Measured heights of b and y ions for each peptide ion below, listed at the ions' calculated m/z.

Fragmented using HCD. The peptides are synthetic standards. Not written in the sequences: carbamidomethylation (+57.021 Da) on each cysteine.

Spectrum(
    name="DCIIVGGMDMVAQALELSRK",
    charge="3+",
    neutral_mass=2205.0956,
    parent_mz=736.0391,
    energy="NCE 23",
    MZ=[147.1128,276.0649,303.2139,389.1489,390.2459,502.2330,503.3300,508.2984,601.3014,623.3528,632.3726,658.3229,680.8663,715.3444,746.3865,774.8973,803.4080,816.4938,852.9422,909.4843,944.5524,966.0262,1015.5895,1245.6984],
    height=[1,37,1,45,1,31,1,1,14,1,1,3,2,1,2,17,100,1,95,79,1,31,1,1],
    assignment=["y1","b2","y2","b3","y3","b4","y4","y9(2+)","b5","y11(2+)","y5","b6","y12(2+)","b7","y13(2+)","y14(2+)","y15(2+)","y7","y16(2+)","y17(2+)","y8","y18(2+)","y9","y11"]
)

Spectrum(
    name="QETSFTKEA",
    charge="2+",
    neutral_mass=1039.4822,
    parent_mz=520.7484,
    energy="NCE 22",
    MZ=[219.0975,258.1085,347.1925,392.1978,448.2402,476.2245,595.3086,682.3406,783.3883,822.3992],
    height=[30,35,32,33,100,63,66,50,78,16],
    assignment=["y2","b2","y3","y7(2+)","y4","b8(2+)","y5","y6","y7","b7"]
)

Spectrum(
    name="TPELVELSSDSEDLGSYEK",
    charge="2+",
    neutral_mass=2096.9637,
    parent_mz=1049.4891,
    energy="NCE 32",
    MZ=[147.1128,199.1077,276.1554,328.1503,439.2187,441.2344,526.2507,540.3028,583.2722,669.3454,696.3563,782.4294,811.3832,869.4615,940.4258,998.9653,1027.4579,1071.5204,1142.4847,1229.5168,1316.5488,1429.6329,1558.6755,1657.7439,1659.7595,1770.8280,1899.8706],
    height=[8,46,11,100,7,81,16,39,49,36,47,10,23,2,7,3,31,3,16,27,62,32,37,21,2,5,2],
    assignment=["y1","b2","y2","b3","y3","b4","y4","b5","y5","b6","y6","b7","y7","b8","y8","y18(2+)","y9","b10","y10","y11","y12","y13","y14","y15","b16","y16","y17"]
)

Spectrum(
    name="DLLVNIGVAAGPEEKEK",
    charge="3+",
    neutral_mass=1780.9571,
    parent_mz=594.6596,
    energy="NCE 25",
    MZ=[147.1128,229.1183,276.1554,342.2024,380.1978,404.2504,408.7085,441.2708,444.2271,479.7456,529.2798,533.2930,555.3137,557.7906,614.3326,668.3978,671.3541,720.8883,759.3883,777.4303,816.4098,818.4330,887.4469,958.4840,1057.5524,1114.5739,1227.6580,1341.7009],
    height=[1,33,1,18,1,1,1,3,1,1,1,1,1,11,6,1,48,84,2,100,6,1,4,8,1,6,1,1],
    assignment=["y1","b2","y2","b3","y6(2+)","y3","y7(2+)","b4","y8(2+)","y9(2+)","y10(2+)","y4","b5","y11(2+)","y12(2+)","b6","y13(2+)","y14(2+)","y6","y15(2+)","y7","b16(2+)","y8","y9","y10","y11","y12","y13"]
)

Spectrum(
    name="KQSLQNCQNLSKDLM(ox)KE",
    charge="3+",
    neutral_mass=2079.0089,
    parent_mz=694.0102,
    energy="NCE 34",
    MZ=[148.0604,257.1608,276.1554,293.1714,344.1928,350.1928,423.1908,430.2082,433.7180,457.2769,494.2375,536.2748,547.2816,551.2589,585.3355,607.8010,611.3108,651.3018,651.3170,691.3262,699.3784,748.3476,772.8779,779.3968,812.3769,829.4200,859.4091,866.4288,912.4349,976.4642,979.5129,987.4677,1093.5558,1101.5106,1214.5946],
    height=[100,39,100,6,21,16,32,20,9,32,7,22,7,14,44,8,6,31,31,7,30,19,22,17,8,12,19,40,15,10,9,8,9,11,6],
    assignment=["y1","b2","y2","b5(2+)","b3","b6(2+)","y3","b7(2+)","y7(2+)","b4","b8(2+)","y4","y9(2+)","b9(2+)","b5","b10(2+)","y10(2+)","y5","b11(2+)","y11(2+)","b6","y12(2+)","b13(2+)","y6","y13(2+)","b14(2+)","b7","y7","y15(2+)","y16(2+)","y8","b8","y9","b9","b10"]
)

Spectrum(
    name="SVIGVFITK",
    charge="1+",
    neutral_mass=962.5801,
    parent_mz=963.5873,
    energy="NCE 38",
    MZ=[147.1128,187.1077,248.1605,300.1918,357.2133,361.2445,456.2816,508.3130,603.3501,664.4028],
    height=[30,66,85,22,100,25,32,43,8,15],
    assignment=["y1","b2","y2","b3","b4","y3","b5","y4","b6","y6"]
)

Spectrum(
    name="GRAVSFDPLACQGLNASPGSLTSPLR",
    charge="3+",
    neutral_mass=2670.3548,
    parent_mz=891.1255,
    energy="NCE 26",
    MZ=[175.1190,214.1299,367.1850,384.2354,385.2558,415.7114,464.2665,471.2674,472.2534,472.2878,507.7720,507.7826,573.3355,587.7873,600.3226,618.3358,651.8166,680.3273,685.3754,686.4196,733.3628,736.8694,749.4046,773.4516,793.8908,829.4094,829.4200,830.4730,872.9254,927.5258,943.4996,970.0069,1014.5367,1014.5579,1027.5204,1085.5950,1174.5674,1199.6378,1229.6234,1302.6260,1312.7219,1359.6473,1369.7434,1472.7314,1497.8020,1586.7744,1657.8115,1657.8326,1728.8698,1744.8435],
    height=[3,1,1,6,9,6,22,2,3,9,10,10,11,3,1,4,3,14,1,8,40,6,1,5,5,23,23,5,6,100,15,4,67,67,1,24,7,32,1,6,4,6,12,5,3,1,3,3,1,3],
    assignment=["y1","b2","b7(2+)","b4","y3","b8(2+)","y9(2+)","b5","b9(2+)","y4","b10(2+)","y10(2+)","y5","b11(2+)","y12(2+)","b6","b12(2+)","b13(2+)","y14(2+)","y6","b7","b14(2+)","y15(2+)","y7","b15(2+)","b16(2+)","y16(2+)","y8","b17(2+)","y9","b9","y19(2+)","b10","y10","y20(2+)","y11","b11","y12","y24(2+)","b12","y13","b13","y14","b14","y15","b15","b16","y16","y17","b17"]
)